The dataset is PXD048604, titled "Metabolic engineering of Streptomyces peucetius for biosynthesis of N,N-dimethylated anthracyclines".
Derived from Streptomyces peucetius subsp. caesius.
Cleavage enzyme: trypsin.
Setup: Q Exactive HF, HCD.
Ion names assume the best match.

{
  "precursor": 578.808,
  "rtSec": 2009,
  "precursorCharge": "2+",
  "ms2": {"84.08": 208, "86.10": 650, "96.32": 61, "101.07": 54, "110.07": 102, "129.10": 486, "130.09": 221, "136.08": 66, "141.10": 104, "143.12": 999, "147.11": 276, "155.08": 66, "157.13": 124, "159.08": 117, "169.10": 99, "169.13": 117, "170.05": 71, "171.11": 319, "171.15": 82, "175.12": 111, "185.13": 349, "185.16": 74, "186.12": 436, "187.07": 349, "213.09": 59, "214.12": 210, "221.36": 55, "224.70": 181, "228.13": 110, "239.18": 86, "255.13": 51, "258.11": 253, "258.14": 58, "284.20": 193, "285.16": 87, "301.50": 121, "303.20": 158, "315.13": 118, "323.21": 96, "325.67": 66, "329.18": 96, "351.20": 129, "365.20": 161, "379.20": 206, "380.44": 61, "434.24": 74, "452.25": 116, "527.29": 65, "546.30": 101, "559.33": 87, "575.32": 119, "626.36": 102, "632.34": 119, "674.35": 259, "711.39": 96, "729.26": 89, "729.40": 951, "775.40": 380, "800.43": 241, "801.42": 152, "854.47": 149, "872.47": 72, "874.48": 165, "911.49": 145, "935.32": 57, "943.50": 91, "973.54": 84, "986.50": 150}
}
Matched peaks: 147.11 is y1+ +K, 379.20 is y3+ +TM, 575.32 is y5+ +PV, 632.34 is y6+ +G, 729.40 is y7+ +P, 365.20 is y7++, 800.43 is y8+ +A, 986.50 is y10+ +GE, 171.11 is b2+ +GI, 228.13 is b3+ +G, 129.10 is y1-H2O+, 130.09 is y1-NH3+, 711.39 is y7-H2O+, 143.12 is a2+, 258.11 is int(GEA), 351.20 is int(PGPV), 452.25 is int(PGPVT), 84.08 is imm(K-NH3), 86.10 is imm(L/I)
Assignment: GIGEAPGPVTMK
Est. probability: 99%
Modified residues: none
Calculated monoisotopic mass: 1155.5958 Da
Explained intensity: 49%
Cleavages seen: 8 of 11
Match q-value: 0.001
Neutral mass: 1155.601 Da
Residues the ladder does not order: G1-I2, P8-V9, T10-M11
Looks chimeric with: IAVVTGAGSGIGR/2 at m/z 579.34, with 175.12 is y1+, 185.13 is b2+, 284.20 is b3+, 546.30 is y6+, 874.48 is y10+, 973.54 is y11+